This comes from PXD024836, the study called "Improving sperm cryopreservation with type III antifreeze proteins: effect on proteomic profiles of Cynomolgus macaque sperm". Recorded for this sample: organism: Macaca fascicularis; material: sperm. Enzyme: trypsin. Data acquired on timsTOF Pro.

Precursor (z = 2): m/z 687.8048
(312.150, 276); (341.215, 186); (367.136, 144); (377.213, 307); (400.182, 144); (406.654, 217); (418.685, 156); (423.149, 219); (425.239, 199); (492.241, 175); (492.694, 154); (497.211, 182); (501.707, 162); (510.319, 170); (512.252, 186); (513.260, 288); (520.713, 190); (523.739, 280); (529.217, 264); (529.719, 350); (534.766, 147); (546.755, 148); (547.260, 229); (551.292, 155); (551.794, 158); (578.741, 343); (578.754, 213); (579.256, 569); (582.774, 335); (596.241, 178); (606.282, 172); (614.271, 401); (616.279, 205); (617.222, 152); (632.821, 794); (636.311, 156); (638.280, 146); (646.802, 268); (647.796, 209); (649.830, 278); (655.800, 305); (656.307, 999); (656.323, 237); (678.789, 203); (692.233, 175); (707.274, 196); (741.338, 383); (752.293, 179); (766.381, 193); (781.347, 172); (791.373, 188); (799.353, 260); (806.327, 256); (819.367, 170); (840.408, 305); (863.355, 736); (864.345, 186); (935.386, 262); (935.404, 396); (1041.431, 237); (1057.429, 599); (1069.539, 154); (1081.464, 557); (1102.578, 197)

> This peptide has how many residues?
Residues: 12.

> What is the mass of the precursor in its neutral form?
1373.595 Da, where the mass equals 2 times (m/z − 1.00728).

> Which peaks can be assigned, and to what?
806.33,y6
863.36,y7 +G
1057.43,y9 +GH
529.22,y9^2+
578.75,y10^2+ +V
614.27,y11^2+ +A
512.25,b5
656.31,b7 +GS
819.37,b8 +Y
1081.46,b10 +DF
377.21,y3-CH4SO
492.24,y4-CH4SO
799.35,y7-CH4SO
520.71,y9-NH3^2+
546.76,y10-CH4SO^2+
791.37,a8
655.80,precursor-CH4SO^2+
678.79,precursor-H2O^2+
423.15,int(GSYD)
529.72,y9^2+ isotope

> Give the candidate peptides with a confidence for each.
FAVGHGSYDFM[+15.9949]K
Match confidence: 99%

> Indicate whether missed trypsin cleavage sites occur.
It has none.

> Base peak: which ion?
That peak, m/z 656.307, is b7: the first 7 residues (FAVGHGS), charge 1+.